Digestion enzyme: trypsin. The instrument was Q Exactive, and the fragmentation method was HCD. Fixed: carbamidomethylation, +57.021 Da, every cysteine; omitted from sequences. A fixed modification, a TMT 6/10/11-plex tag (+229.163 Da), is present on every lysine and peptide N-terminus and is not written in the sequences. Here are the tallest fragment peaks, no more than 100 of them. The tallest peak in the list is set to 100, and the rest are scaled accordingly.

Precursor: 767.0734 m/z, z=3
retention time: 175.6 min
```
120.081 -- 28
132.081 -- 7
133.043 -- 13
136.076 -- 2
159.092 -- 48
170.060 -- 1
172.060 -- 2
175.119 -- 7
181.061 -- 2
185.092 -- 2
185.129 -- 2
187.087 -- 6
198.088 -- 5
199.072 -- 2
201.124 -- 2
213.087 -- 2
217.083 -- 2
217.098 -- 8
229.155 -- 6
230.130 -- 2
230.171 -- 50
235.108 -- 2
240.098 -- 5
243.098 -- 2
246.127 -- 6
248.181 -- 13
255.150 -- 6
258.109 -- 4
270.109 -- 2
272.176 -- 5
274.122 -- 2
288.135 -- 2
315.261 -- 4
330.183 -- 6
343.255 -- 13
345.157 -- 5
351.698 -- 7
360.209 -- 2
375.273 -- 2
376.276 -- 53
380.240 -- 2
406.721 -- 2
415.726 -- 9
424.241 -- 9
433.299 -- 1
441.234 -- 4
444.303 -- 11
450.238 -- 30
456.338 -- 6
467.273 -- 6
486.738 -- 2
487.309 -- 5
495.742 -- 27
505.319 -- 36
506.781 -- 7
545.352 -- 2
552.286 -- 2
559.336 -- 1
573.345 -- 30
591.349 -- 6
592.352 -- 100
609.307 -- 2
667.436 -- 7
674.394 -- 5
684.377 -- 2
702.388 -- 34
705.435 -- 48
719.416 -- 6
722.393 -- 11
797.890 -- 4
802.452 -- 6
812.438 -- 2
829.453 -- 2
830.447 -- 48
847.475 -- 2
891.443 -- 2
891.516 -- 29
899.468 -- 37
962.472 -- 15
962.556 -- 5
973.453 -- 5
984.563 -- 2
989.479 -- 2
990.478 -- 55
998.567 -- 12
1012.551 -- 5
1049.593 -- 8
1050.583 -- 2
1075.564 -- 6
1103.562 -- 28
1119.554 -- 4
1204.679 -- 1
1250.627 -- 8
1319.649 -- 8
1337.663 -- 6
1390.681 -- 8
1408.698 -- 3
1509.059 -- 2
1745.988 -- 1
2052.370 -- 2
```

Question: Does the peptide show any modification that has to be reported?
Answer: No, there is none to report.

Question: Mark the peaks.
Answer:
- immonium F, 120.081
- immonium C(cam), 133.043
- immonium W, 159.092
- internal-SE-H2O, 199.072
- internal-LS, 201.124
- internal-SE, 217.083
- internal-FS-H2O, 217.098
- cleaved tag, 230.171
- internal-FS, 235.108
- internal-EQ-H2O, 240.098
- internal-CL-CO, 246.127
- internal-EQ, 258.109
- internal-CL, 274.122
- a1, 315.261
- b1, 343.255
- internal-SAW, 345.157
- y1, 376.276
- b2, 444.303
- y2-H2O, 487.309
- y2, 505.319
- a3, 545.352
- b3, 573.345
- y3, 592.352
- a4, 674.394
- b4-H2O, 684.377
- b4, 702.388
- y4, 705.435
- a5, 802.452
- b5-H2O, 812.438
- b5, 830.447
- y5, 891.516
- y6, 962.556
- b6-NH3, 973.453
- b6, 990.478
- y7, 1049.593
- a7, 1075.564
- b7, 1103.562
- b8, 1250.627
- b9-H2O, 1319.649
- b9, 1337.663
- b10-H2O, 1390.681
- b10, 1408.698

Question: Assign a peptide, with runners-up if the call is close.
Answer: LTEEQCLFSAWLSEK [0.99]

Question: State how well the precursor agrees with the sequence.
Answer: Since the calculated m/z is 767.0730, the error works out to +0.5 ppm.

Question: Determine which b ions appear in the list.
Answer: b1, b2, b3, b4, b5, b6, b7, b8, b9 and b10.

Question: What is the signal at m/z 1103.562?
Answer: The ion b7 accounts for m/z 1103.562: the first 7 residues (LTEEQCL), charge 1+.